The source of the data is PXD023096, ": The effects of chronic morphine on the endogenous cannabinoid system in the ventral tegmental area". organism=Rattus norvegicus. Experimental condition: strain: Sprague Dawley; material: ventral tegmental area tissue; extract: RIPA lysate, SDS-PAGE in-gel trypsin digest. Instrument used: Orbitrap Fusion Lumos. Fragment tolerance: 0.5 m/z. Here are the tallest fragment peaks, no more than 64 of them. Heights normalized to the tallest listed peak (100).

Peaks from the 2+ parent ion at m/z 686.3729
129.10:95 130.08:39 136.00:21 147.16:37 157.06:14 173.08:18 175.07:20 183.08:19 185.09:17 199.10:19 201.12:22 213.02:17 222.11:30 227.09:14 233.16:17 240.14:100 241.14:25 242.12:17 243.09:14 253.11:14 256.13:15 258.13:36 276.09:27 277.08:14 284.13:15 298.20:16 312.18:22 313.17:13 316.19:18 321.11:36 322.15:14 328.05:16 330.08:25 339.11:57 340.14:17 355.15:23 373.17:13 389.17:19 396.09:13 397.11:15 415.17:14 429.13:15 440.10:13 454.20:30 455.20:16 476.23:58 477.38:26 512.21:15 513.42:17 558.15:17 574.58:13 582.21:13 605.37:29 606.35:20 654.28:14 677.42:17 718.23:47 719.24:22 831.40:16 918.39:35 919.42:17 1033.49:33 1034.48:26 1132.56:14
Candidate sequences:
1. (-17.03)-QKVDSLLESLEK	0.99
Mods: ammonia loss on the N-terminus
Formula: C60H102N14O22
Monoisotopic mass: 1370.7293 Da
Error: +1.4 ppm
Share of listed intensity explained: 52%
Bonds covered: 10 of 11
Source protein: Heterogeneous nuclear ribonucleoprotein C (Hnrnpc, G3V9R8)
Residues: 191-202
Protein's organism: Rattus norvegicus
Order taken from the database: Q1-K2
Annotation: 147.16: y1; 276.09: y2; 389.17: y3; 476.23: y4; 605.37: y5; 718.23: y6; 831.40: y7; 918.39: y8; 1033.49: y9; 1132.56: y10; 240.14: b2; 339.11: b3; 454.20: b4; 654.28: b6; 129.10: y1-H2O; 258.13: y2-H2O; 222.11: b2-H2O; 321.11: b3-H2O; 677.42: p-H2O++; 719.24: y6 isotope; 919.42: y8 isotope; 1034.48: y9 isotope